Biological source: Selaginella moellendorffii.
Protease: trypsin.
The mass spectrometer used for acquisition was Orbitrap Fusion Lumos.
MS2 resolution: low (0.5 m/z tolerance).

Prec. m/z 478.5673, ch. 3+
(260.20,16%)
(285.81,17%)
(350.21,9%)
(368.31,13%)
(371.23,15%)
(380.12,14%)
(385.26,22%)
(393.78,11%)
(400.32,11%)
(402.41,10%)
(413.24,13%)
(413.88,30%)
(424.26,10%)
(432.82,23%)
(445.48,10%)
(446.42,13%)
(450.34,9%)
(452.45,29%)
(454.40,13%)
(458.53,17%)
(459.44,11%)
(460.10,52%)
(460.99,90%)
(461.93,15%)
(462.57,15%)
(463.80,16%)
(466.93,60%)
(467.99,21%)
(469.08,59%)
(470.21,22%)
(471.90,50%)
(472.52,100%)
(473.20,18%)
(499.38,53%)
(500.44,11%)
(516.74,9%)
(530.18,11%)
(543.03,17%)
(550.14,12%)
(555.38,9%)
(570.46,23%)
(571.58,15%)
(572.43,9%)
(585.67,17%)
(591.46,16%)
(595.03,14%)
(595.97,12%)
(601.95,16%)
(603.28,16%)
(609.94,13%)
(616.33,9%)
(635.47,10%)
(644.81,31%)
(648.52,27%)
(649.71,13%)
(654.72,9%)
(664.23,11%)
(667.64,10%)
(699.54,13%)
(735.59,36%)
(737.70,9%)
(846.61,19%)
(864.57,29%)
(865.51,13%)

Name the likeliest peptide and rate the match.
RENVAESGESEVK
Confidence in the match: very high

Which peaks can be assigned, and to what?
285.81 b5^2+; 368.31 y7^2+; 393.78 b7^2+; 400.32 b3; 432.82 y8^2+; 499.38 b4; 500.44 b4 isotope; 570.46 b5; 591.46 y5; 595.03 b11^2+; 648.52 y6; 649.71 y6 isotope; 699.54 b6; 735.59 y7; 864.57 y8; 865.51 y8 isotope

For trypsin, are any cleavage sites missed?
1, after R1.

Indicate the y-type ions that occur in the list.
y5, y6, y7 and y8.